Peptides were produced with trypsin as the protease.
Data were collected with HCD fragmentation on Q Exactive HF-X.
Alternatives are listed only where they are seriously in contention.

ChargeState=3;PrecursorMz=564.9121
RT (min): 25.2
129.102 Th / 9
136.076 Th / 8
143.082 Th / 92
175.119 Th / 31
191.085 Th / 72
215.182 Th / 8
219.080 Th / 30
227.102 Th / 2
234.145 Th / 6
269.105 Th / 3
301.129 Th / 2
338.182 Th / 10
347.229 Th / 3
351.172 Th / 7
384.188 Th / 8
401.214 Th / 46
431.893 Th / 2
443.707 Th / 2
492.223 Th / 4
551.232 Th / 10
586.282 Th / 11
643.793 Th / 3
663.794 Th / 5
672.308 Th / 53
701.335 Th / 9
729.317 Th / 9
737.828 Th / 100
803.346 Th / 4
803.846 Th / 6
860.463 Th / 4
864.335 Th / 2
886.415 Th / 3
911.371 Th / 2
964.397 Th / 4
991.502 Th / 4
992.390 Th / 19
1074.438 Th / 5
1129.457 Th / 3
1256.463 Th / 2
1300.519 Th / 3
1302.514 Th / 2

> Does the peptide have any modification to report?
No modifications to list.

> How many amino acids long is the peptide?
14 residues in total.

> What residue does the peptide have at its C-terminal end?
It is arginine (R).

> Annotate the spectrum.
136.076 imm(Y)
175.119 y1
191.085 a2
219.080 b2
227.102 int. PE
301.129 int. HY
351.172 y5²⁺
384.188 y3-NH3
401.214 y3
443.707 y7²⁺
492.223 y12³⁺
586.282 y9²⁺
643.793 y10²⁺
663.794 y11-NH3²⁺
672.308 y11²⁺
701.335 y5
729.317 y12-NH3²⁺
737.828 y12²⁺
803.346 y13²⁺
803.846 y13²⁺ iso1
864.335 b8
886.415 y7
964.397 a9
992.390 b9
1129.457 b10

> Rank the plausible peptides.
SMMGDREGQHYPER
Posterior probability: 0.99